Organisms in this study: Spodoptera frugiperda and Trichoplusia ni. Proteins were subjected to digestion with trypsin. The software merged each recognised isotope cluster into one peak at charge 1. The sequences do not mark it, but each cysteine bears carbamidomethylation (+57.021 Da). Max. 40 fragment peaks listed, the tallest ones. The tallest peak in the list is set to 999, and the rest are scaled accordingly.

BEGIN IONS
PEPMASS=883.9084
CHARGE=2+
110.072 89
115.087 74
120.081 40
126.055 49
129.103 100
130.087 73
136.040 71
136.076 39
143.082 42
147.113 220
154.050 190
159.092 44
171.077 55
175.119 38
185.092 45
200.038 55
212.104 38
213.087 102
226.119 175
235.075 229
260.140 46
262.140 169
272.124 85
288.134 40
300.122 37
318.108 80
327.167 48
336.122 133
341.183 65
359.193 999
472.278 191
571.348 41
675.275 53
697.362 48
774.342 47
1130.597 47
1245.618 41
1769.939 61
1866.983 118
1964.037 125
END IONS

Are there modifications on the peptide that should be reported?
Affirmative: oxidation on M2.

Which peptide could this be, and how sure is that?
SM(+15.99)TWDCATQVVIPDK (0.99)

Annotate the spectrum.
129.10: y1-H2O
130.09: y1-NH3
147.11: y1
159.09: imm. W
171.08: b2-CH4SO
185.09: internal-PD-CO
213.09: internal-PD
235.08: b2
260.14: internal-TW-CO
262.14: y2
272.12: b3-CH4SO
288.13: internal-TW
336.12: b3
341.18: y3-H2O
359.19: y3
472.28: y4
571.35: y5
1130.60: y10
1245.62: y11

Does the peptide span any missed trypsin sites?
None were missed.

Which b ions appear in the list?
b2 and b3.

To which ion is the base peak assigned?
Peak m/z 359.193 -> y3: the last 3 residues (PDK), charge 1+.

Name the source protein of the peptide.
Elongation factor Tu (LOC118266754, A0A2H1X2I4, Spodoptera frugiperda), residues 381 to 395.